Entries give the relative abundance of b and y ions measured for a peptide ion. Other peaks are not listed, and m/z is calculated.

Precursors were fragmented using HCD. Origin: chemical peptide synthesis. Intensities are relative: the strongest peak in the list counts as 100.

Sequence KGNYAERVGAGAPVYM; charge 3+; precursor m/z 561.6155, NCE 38
1. 150.058(59) y_1
2. 186.124(4) b_2
3. 300.167(3) b_3
4. 313.122(39) y_2
5. 410.209(2) b_7(2+)
6. 488.254(4) b_9(2+)
7. 523.773(5) b_10(2+)
8. 534.267(2) b_5
9. 552.283(24) b_11(2+)
10. 587.802(100) b_12(2+)
11. 636.328(54) b_13(2+)
12. 685.862(21) b_14(2+)
13. 692.340(2) y_13(2+)
14. 819.411(3) b_7
15. 975.501(2) b_9
16. 1103.559(4) b_11
17. 1174.596(23) b_12
18. 1370.718(3) b_14

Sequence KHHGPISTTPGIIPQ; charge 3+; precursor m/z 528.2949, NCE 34
1. 147.076(20) y_1
2. 244.129(100) y_2
3. 266.161(2) b_2
4. 335.693(1) b_6(2+)
5. 357.213(2) y_3
6. 403.220(3) b_3
7. 429.733(1) b_8(2+)
8. 460.242(1) b_4
9. 480.257(5) b_9(2+)
10. 528.783(1) b_10(2+)
11. 557.294(16) b_11(2+)
12. 557.294(16) b_5
13. 613.836(15) b_12(2+)
14. 670.378(6) b_13(2+)
15. 670.378(6) b_6
16. 757.410(1) b_7
17. 858.458(1) b_8
18. 959.506(4) b_9
19. 1113.580(5) b_11
20. 1226.664(4) b_12

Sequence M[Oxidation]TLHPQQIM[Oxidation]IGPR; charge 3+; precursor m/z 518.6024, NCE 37
1. 175.119(18) y_1
2. 249.090(20) b_2
3. 272.172(17) y_2
4. 329.193(88) y_3
5. 362.174(30) b_3
6. 362.676(8) b_6(2+)
7. 426.705(5) b_7(2+)
8. 442.277(100) y_4
9. 499.233(23) b_4
10. 528.287(16) y_9(2+)
11. 589.313(62) y_5
12. 596.816(6) y_10(2+)
13. 702.397(24) y_6
14. 724.345(20) b_6
15. 830.455(15) y_7
16. 852.403(22) b_7
17. 958.514(9) y_8
18. 965.487(6) b_8
19. 1055.567(33) y_9

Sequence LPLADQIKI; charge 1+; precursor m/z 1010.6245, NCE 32
1. 211.144(16) b_2
2. 260.197(13) y_2
3. 324.228(11) b_3
4. 373.281(4) y_3
5. 395.265(15) b_4
6. 501.340(11) y_4
7. 510.292(25) b_5
8. 616.366(13) y_5
9. 638.351(100) b_6
10. 687.404(14) y_6
11. 751.435(52) b_7
12. 800.488(2) y_7
13. 879.530(19) b_8
14. 897.540(29) y_8